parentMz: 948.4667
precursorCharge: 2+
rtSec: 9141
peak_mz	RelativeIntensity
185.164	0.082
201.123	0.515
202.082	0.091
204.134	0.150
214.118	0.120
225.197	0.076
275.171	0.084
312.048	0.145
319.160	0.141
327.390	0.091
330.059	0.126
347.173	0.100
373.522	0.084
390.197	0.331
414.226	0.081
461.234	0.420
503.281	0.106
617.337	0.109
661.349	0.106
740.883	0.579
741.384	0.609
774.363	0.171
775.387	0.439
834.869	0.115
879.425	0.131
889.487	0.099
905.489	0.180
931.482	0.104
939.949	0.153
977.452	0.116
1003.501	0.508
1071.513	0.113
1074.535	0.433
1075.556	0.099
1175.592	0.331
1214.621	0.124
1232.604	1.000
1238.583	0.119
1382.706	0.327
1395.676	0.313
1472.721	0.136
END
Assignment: SLVNSYGTADINSLAADGK
Posterior probability: 99%
Modifications: none
Monoisotopic mass: 1894.9272 Da
Backbone bonds with an ion: 12 of 18
Source protein: Ubiquitin carboxyl-terminal hydrolase 4 (USP4, Q13107)
Taxon: Homo sapiens
Order not shown by the fragments: S1-L2, V3-S5, D10-I11, S13-L14, G18-K19
Matched peaks: b2 (201.123), int NS (202.082), y2 (204.134), int VN (214.118), y3 (319.160), y4 (390.197), y5 (461.234), y7 (661.349), y8 (775.387), p-17(2+) (939.949), y10 (1003.501), y11 (1074.535), y12 (1175.592), y13 (1232.604), y14 (1395.676)

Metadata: Organism(s): Homo sapiens. The sample: material: cell lysate tryptic digest; method: 1D RP UHPLC-MS/MS, 360 min gradient. MS2 fragmentation method: HCD.